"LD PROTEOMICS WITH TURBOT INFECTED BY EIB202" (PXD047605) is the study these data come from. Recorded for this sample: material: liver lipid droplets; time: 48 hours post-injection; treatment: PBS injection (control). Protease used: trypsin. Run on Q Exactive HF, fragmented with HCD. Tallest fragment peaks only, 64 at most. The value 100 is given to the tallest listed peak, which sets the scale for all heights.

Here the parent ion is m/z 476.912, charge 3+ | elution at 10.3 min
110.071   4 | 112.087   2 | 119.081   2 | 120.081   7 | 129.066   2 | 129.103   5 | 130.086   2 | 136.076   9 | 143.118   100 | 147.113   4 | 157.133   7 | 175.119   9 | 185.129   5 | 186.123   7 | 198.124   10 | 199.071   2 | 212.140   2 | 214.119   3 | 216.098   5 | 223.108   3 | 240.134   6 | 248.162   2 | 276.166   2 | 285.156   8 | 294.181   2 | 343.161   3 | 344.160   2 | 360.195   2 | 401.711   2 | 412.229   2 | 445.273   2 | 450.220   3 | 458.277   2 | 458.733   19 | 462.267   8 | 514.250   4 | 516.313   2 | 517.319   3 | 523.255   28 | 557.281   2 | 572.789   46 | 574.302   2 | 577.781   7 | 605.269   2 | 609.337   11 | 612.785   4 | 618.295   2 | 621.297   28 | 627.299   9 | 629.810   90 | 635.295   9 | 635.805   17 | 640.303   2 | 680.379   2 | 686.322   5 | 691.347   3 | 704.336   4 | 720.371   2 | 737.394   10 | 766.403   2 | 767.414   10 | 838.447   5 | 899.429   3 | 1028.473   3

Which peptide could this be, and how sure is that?
(cam)-INVENVEENRR (confidence 0.90)

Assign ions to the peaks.
- Imm-R-NH3, 112.087
- a1, 143.118
- y1, 175.119
- NV-CO internal, 186.123
- NV internal, 214.119
- b2, 285.156
- NVE internal, 343.161
- y6++, 401.711
- y7-NH3++, 450.220
- y7++, 458.733
- y8-H2O++, 514.250
- y8++, 523.255
- y4-NH3, 557.281
- y9++, 572.789
- y4, 574.302
- y10-NH3++, 621.297
- y10++, 629.810
- y5-NH3, 686.322
- y7-NH3, 899.429
- y8-NH3, 1028.473

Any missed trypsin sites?
Yes; the enzyme missed 1, after R10.